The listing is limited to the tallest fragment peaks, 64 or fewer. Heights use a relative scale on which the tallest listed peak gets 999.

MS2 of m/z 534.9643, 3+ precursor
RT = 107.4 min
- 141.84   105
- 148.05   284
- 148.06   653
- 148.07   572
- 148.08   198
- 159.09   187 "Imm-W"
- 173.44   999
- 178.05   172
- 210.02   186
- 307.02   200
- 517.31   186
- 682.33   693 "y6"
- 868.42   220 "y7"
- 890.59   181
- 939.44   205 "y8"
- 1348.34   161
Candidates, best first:
#1 QVLLPIAWPEHSGR 60%
Observed mass: 1601.871 Da

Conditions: Species: Mus musculus. Conditions of this sample: material: testis lysate; treatment: SLX/SLXL1 antibody immunoprecipitation. Protease used: trypsin. The spectra were recorded with HCD fragmentation.